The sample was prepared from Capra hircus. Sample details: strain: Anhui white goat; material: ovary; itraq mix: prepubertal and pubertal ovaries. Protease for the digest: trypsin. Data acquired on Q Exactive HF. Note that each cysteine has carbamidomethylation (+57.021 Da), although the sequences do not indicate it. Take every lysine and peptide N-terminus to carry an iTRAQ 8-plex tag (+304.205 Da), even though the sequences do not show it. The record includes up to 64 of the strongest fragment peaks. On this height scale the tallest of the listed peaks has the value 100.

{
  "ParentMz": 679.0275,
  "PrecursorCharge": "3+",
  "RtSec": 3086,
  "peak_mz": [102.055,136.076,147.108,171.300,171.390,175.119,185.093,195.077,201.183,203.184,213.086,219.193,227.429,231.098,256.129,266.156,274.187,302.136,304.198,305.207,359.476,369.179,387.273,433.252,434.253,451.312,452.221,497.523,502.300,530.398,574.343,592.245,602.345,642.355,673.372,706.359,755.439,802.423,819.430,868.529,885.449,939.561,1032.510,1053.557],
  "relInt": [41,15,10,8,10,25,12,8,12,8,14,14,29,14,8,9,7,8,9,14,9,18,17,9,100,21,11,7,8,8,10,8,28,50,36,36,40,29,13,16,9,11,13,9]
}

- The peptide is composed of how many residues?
  Its length is 16 residues.

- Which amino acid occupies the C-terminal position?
  The residue is arginine (R).

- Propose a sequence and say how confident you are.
  EPAAETEALLGM[Oxidation]DLVR (99%)

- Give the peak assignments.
  y1 175.119
y2 274.187
y3 387.273
y4 502.300
y6 706.359
y7 819.430
b1 434.253
b3 602.345
b4 673.372
b5 802.423
b7 1032.510
y6-CH4SO 642.355
y7-CH4SO 755.439
y9-CH4SO 939.561
b6-H2O 885.449
a3 574.343
internal ET-H2O 213.086
internal ET 231.098
internal AET 302.136
internal PAAE 369.179
immonium E 102.055

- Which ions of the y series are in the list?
  y1, y2, y3, y4, y6 and y7.

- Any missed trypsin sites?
  Missed cleavages: none.

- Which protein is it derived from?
  Secernin 1 (A0A8C2NF54), residues 109 to 124; number of other genes with the same peptide: 4.

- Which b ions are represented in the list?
  b1, b3, b4, b5 and b7.